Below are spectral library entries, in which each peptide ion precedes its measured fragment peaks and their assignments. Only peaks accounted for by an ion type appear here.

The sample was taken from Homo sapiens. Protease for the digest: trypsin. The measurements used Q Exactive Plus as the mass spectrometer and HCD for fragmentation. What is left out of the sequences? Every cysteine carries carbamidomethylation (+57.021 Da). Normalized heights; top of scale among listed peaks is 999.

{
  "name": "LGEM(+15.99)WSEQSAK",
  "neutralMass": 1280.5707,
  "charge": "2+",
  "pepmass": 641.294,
  "peaks": {"102.055": [427, "Imm-E"], "129.102": [672, "y1-H2O+"], "130.086": [439, "y1-NH3+"], "143.118": [187, "a2+"], "147.113": [813, "y1+"], "159.092": [202, "Imm-W"], "171.113": [448, "b2+"], "218.149": [241, "y2+"], "300.156": [359, "b3+"], "305.181": [341, "y3+"], "433.238": [240, "y4+"], "459.717": [236, "y8-CH4SO++"], "491.717": [211, "y8++"], "562.276": [359, "y5+"], "609.293": [230, "prec-CH4SO++"], "649.315": [947, "y6+"], "835.393": [999, "y7+"], "918.424": [107, "y8-CH4SO+"], "982.421": [311, "y8+"], "1168.489": [253, "y10+"]}
}
How sure: 0.99

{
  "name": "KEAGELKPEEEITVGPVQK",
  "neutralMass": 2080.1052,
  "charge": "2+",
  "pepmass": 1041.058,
  "peaks": {"129.102": [212, "y1-H2O+"], "240.134": [87, "b2-H2O+"], "243.136": [56, "internal EL"], "257.160": [85, "y2-H2O+"], "258.144": [236, "b2+"], "275.172": [103, "y2+"], "325.186": [58, "internal PVQ"], "471.292": [233, "y4+"], "515.248": [92, "b5+"], "528.315": [770, "y5+"], "600.339": [68, "a6+"], "627.386": [89, "y6+"], "628.333": [406, "b6+"], "728.433": [186, "y7+"], "756.425": [717, "b7+"], "903.988": [82, "b17++"], "912.489": [216, "y17++"], "968.005": [94, "b18++"], "970.569": [62, "y9+"], "1032.049": [69, "prec-H2O++"], "1032.551": [112, "prec-NH3++"], "1325.692": [999, "y12+"], "1453.789": [84, "y13+"], "1454.752": [75, "b13+"], "1535.795": [59, "b14-H2O+"], "1553.790": [277, "b14+"], "1610.830": [88, "b15+"]}
}
How sure: 0.99